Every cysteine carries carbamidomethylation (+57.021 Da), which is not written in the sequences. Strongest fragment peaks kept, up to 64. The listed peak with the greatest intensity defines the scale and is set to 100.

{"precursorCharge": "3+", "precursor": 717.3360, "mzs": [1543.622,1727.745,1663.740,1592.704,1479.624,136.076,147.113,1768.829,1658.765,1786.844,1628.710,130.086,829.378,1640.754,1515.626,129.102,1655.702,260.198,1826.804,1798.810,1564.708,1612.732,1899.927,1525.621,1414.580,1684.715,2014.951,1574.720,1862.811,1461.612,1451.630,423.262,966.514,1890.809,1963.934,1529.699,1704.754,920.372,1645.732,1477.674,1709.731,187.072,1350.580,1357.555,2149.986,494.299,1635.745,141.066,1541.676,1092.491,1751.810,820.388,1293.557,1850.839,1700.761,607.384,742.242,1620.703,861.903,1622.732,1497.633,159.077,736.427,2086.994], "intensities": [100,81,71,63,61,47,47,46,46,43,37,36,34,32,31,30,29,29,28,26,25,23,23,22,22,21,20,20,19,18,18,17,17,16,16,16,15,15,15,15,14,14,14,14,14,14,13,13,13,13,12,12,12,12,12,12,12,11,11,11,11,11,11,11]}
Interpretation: ADLEM[+15.9949]QIESLTEELAYLK and a potassium ion in place of a proton (+37.956 Da), position not fixed by the fragments
Conf.: very likely, 90%
Species: Homo sapiens
Fragment assignments:
147.113	y(1)
260.198	y(2)
423.262	y(3)
494.299	y(4)
607.384	y(5)
736.427	y(6)
966.514	y(8)
1850.839	y(15)
1963.934	y(16)
187.072	b(2)
1414.580	b(12)
1543.622	b(13)
1727.745	b(15)
1890.809	b(16)
129.102	y(1)-18
130.086	y(1)-17
1786.844	y(15)-64
1899.927	y(16)-64
920.372	b(8)-64
1350.580	b(12)-64
1479.624	b(13)-64
1525.621	b(13)-18
1592.704	b(14)-64
1663.740	b(15)-64
1709.731	b(15)-18
1826.804	b(16)-64
159.077	a(2)
1515.626	a(13)
1862.811	a(16)
136.076	imm(Y)

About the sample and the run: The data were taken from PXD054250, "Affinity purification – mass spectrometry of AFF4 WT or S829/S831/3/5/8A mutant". The origin of the sample is Homo sapiens. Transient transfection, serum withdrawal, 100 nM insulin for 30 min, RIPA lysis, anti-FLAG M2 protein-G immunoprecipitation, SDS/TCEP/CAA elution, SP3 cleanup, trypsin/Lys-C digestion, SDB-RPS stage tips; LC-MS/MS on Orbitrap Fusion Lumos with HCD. The sample: strain: HEK293T; material: cells; treatment: insulin; dose: 100 nM; time: 30 min; extract: anti-FLAG immunoprecipitation. Proteolytic enzyme: trypsin. The mass spectrometer was Orbitrap Fusion Lumos. Fragment m/z values are singly charged equivalents where a charge could be assigned, and as recorded otherwise.